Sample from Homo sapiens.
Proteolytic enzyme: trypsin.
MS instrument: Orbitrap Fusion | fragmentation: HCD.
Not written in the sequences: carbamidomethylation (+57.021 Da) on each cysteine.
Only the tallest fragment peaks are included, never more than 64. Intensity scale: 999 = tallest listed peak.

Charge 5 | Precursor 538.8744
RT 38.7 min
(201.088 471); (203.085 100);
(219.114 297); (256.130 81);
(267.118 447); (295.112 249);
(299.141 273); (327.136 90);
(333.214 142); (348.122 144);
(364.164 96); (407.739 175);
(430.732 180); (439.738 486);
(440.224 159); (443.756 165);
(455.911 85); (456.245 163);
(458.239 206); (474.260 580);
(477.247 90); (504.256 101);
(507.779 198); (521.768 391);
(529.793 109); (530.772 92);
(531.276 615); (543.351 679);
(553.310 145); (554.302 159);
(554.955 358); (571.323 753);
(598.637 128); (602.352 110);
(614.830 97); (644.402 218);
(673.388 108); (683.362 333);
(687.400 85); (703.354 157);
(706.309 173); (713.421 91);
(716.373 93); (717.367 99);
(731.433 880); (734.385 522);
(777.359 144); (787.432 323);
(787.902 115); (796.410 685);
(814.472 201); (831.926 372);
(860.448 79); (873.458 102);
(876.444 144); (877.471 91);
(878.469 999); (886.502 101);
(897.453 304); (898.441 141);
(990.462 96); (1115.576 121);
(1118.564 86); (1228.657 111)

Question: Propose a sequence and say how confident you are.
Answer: KNGGTLYYMAPEHLNDVNAKPTEK
Reliability: secure, 99%

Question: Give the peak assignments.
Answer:
| m/z | ion |
|---|---|
| 203.085 | internal MA |
| 267.118 | internal YM-CO |
| 295.112 | internal YM |
| 299.141 | internal YY-CO |
| 327.136 | internal YY |
| 364.164 | internal PEH |
| 440.224 | b5-H2O |
| 443.756 | y8++ |
| 455.911 | y12+++ |
| 456.245 | y4-H2O |
| 458.239 | b5 |
| 474.260 | y4 |
| 477.247 | internal PEHL |
| 531.276 | y14+++ |
| 553.310 | b6-H2O |
| 554.302 | b6-NH3 |
| 554.955 | y15+++ |
| 571.323 | b6 |
| 598.637 | y16+++ |
| 602.352 | y5 |
| 614.830 | y11++ |
| 673.388 | y6 |
| 683.362 | y12++ |
| 716.373 | b7-H2O |
| 717.367 | b7-NH3 |
| 734.385 | b7 |
| 787.432 | y7 |
| 787.902 | y14-NH3++ |
| 796.410 | y14++ |
| 831.926 | y15++ |
| 886.502 | y8 |
| 897.453 | b8 |
| 1115.576 | y10 |
| 1228.657 | y11 |
Probable co-eluting peptide: AEM[Oxidation]STPLSVK [z=2] - b2 201.088, y3 333.214, b3 348.122, y5 543.351, y6 644.402, y7 731.433, y8 878.469